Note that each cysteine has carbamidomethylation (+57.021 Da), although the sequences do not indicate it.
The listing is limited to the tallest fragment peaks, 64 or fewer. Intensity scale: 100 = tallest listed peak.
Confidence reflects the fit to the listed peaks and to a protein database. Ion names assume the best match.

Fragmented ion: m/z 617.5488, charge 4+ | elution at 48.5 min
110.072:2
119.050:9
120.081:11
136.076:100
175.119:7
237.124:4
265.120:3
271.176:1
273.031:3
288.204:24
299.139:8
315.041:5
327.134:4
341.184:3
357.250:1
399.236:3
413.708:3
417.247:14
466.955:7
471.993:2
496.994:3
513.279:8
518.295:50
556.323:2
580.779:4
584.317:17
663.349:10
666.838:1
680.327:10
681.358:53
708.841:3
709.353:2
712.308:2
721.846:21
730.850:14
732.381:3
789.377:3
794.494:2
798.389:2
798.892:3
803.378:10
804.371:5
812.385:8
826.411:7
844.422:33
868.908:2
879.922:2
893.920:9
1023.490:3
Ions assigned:
175.12: y1 +R
288.20: y2 +I
417.25: y3 +E
518.30: y4 +T
681.36: y5 +Y
341.18: y5++
844.42: y6 +Y
868.91: y13++
399.24: b3 +RLE
513.28: b4 +N
584.32: b5 +A
1023.49: b8 +FYE
580.78: b9++ +H
680.33: b11++ +AQ
730.85: b12++ +T
812.39: b13++ +Y
893.92: b14++ +Y
271.18: y2-NH3
663.35: y5-H2O
826.41: y6-H2O
413.71: y6-H2O++
721.85: b12-H2O++
803.38: b13-H2O++
556.32: a5
237.12: int. TY-CO
265.12: int. TY
299.14: int. YY-CO
327.13: int. YY
110.07: Imm-H
120.08: Imm-F
136.08: Imm-Y
Proposed peptide: RLENAFYEHAQTYYYTEIR
ID confidence: secure, 99%
Molecular formula: C113H159N29O34
Monoisotopic mass: 2466.1604 Da
Mass error: +2.3 ppm
Intensity explained: 88%
Bonds covered: 14 of 18
Protein's organism: Homo sapiens
Measured neutral mass: 2466.166 Da
Order not fixed by the main ion series: R1-E3, Y7-E8, A10-Q11

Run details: Derived from Homo sapiens. Fragmentation technique: HCD.